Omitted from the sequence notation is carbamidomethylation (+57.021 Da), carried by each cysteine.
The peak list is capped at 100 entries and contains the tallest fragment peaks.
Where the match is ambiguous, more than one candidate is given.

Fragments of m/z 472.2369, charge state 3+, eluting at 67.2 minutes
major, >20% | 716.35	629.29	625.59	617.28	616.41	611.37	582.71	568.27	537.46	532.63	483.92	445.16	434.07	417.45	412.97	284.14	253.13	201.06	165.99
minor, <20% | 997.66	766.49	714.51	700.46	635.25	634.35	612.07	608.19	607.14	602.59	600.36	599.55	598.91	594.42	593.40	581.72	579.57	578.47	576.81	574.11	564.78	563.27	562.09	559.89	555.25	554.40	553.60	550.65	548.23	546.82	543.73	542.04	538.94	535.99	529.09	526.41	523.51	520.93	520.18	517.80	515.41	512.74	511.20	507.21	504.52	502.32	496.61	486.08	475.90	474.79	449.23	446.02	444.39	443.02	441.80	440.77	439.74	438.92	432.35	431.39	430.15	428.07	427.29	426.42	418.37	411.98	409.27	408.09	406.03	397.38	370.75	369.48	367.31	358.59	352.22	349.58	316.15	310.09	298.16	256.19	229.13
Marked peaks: y1 +M[+15.9949] (165.99), y3 +PW (449.23), y4 +L (562.09), y9^2+ (581.72), b2 +DH (253.13), b3 +C (412.97), b5 +AK (612.07), b6^2+ +K (370.75), b10^2+ (625.59), b8^2+ or b4 (483.92)
Plausible peptides:
- DHCAKKLLPWM[+15.9949] - very strong, 99%
Modifications: oxidation on M11
Theoretical neutral mass: 1413.6897 Da
Mass error: -0.6 ppm
Matched intensity: 20%
Cleavages seen: 7 of 10
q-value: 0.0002
Source protein: Fructose-bisphosphate aldolase (fba1, P36580)
Species: Schizosaccharomyces pombe
Observed mass: 1413.689 Da

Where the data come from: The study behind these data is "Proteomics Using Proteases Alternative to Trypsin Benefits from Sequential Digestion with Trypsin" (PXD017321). Source species: Schizosaccharomyces pombe OY26. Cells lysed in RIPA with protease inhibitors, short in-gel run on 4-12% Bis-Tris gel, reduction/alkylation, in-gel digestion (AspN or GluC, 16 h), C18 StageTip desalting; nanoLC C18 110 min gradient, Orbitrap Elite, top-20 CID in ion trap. Experimental condition: strain: oy26; material: whole cell lysate; extract: in-gel digest with AspN. The protein sample was treated with Asp-N for digestion. Instrument: LTQ Orbitrap Elite; fragmentation: CID. MS2 resolution: low (0.5 m/z tolerance).